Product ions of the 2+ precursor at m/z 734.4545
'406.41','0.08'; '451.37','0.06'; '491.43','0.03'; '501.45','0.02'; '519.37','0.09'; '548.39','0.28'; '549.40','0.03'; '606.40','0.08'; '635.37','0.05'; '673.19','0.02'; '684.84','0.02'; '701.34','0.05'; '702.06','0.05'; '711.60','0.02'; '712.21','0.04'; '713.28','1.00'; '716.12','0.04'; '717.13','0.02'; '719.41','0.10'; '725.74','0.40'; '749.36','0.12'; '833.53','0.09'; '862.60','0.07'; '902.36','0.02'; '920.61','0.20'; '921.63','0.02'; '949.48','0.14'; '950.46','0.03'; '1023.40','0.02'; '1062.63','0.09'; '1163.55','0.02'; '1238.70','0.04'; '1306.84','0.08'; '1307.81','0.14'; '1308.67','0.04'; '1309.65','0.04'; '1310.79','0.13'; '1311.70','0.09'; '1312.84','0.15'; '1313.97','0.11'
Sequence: [+304.2071]-TISINSPK[+304.2071]
Reliability: 99%
Other possibilities: -
PTMs: a TMTpro tag on the N-terminus and a TMTpro tag on K8; Elemental formula: C53[13C]14H116N12[15N]4O19; Calculated monoisotopic mass: 1466.8954 Da; Error: -0.6 ppm; Bonds covered: 7 of 7; Stretches of unproven order: none
Annotated peaks: 406.41 b1, 451.37 y1, 491.43 a2, 501.45 b2-H2O, 519.37 b2, 548.39 y2, 549.40 y2 isotope, 606.40 b3, 635.37 y3, 701.34 b4-H2O, 719.41 b4, 725.74 parent-H2O^2+, 749.36 y4, 833.53 b5, 862.60 y5, 920.61 b6, 921.63 b6 isotope, 949.48 y6, 950.46 y6 isotope, 1062.63 y7

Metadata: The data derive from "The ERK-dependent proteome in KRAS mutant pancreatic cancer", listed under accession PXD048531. The sample was sourced from Homo sapiens. Sample details: material: cultured cells; health: pancreatic ductal adenocarcinoma (KRAS mutant); extract: total peptides (global proteome); multiplexed conditions: SCH772984 1 uM vs vehicle (DMSO), 1 h and 24 h; fraction: 16. The peptides come from proteins digested with trypsin. The peptide ions were fragmented by CID; the mass spectrometer was Orbitrap Fusion Lumos. The fragment scans are low resolution (about ±0.5 m/z).